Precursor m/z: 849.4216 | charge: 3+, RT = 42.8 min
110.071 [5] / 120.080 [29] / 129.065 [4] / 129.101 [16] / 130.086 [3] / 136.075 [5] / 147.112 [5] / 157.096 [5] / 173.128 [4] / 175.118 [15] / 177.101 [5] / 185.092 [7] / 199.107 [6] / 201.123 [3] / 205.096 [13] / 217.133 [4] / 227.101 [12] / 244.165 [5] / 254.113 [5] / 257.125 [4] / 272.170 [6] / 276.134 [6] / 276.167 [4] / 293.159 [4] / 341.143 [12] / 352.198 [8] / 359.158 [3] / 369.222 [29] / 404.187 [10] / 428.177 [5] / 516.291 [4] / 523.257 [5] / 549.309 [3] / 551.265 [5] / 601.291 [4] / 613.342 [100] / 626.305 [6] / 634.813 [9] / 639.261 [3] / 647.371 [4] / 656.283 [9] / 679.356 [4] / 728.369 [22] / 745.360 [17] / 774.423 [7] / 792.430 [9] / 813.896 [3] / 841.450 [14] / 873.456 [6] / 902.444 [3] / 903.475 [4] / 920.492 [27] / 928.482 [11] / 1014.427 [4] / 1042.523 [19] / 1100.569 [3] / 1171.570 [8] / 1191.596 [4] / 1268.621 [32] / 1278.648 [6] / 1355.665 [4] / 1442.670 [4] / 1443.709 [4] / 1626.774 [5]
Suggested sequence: FGAQFKLQPSSSPENSLDPFPPR - 0.99
Chemical formula: C116H172N30O35
Mass error: -6.7 ppm
Cleavages seen: 20 of 22
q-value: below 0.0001
Protein: Ataxin-2-like protein (ATXN2L, Q8WWM7)
Neutral mass: 2545.243 Da
Residues the ladder does not order: F1-G2, P9-S10
Assignments: 613.34 is y5 | 1268.62 is y11 | 369.22 is y3 | 120.08 is imm(F) | 920.49 is b8 | 728.37 is y6 | 1042.52 is y9 | 175.12 is y1 | 841.45 is y7 | 205.10 is b2 | 341.14 is internal-PEN | 227.10 is internal-PE | 928.48 is y8 | 404.19 is b4 | 792.43 is b7 | 656.28 is internal-PENSLD | 634.81 is y11^2 | 352.20 is y3-NH3 | 1171.57 is y10 | 185.09 is internal-PS | 774.42 is b7-H2O | 276.13 is b3 | 626.31 is y11-NH3^2 | 1278.65 is b12 | 272.17 is y2 | 199.11 is internal-PE-CO | 551.27 is b5 | 157.10 is internal-PS-CO | 177.10 is a2 | 1626.77 is y15 | 428.18 is internal-SPEN | 679.36 is b6 | 129.07 is internal-GA | 173.13 is internal-SL-CO | 1191.60 is b11 | 276.17 is internal-FK | 257.13 is internal-GAQ | 1355.67 is y12 | 1442.67 is y13 | 516.29 is y4 | 903.48 is b8-NH3 | 201.12 is internal-SL | 813.90 is y15^2

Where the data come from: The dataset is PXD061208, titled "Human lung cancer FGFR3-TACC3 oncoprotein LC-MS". Organism of origin: Homo sapiens. The protease here was trypsin. These are HCD spectra acquired on Orbitrap Exploris 480.